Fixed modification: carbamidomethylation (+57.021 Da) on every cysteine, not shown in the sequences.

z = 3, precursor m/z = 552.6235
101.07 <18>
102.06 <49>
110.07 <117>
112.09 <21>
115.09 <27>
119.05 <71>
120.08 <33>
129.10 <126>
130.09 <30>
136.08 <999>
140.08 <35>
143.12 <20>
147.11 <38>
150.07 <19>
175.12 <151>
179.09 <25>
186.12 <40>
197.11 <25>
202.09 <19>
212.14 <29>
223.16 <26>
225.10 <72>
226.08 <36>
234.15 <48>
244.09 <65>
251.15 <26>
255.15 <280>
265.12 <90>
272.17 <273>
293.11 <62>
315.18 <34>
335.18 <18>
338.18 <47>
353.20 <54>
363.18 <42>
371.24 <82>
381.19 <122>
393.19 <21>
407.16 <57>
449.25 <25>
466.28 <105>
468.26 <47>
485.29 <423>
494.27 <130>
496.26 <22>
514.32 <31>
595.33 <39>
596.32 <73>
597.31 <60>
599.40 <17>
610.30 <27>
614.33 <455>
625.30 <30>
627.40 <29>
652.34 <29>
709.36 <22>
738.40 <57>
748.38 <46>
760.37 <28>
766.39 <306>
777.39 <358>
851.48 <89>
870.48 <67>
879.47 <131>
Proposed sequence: GVSHITGGGLYENVPR
Estimated confidence: almost certain
Modifications: none | Calculated mass: 1654.8427 Da | Mass error: +3.6 ppm | Share of listed intensity explained: 86% | Order taken from the database: G1-H4
Matched peaks:
102.06: immonium E
110.07: immonium H
112.09: immonium R-NH3
129.10: a2
136.08: immonium Y
175.12: y1
186.12: y3²⁺
223.16: internal HI-CO
225.10: internal SH
226.08: internal EN-H2O
244.09: internal EN
251.15: internal HI
255.15: y2-NH3
265.12: internal YE-CO
272.17: y2
293.11: internal YE
338.18: internal SHI
353.20: a4
363.18: b4-H2O
371.24: y3
381.19: b4
407.16: internal YEN
466.28: a5
468.26: y4-NH3
485.29: y4
494.27: b5
595.33: b6
596.32: y5-H2O
597.31: y5-NH3
614.33: y5
652.34: b7
709.36: b8
738.40: a9
748.38: b9-H2O
760.37: y6-NH3
766.39: b9
777.39: y6
879.47: b10

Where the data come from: Experimental condition: material: cell pellet. Cleavage enzyme: trypsin. What were the spectra measured on? Q Exactive.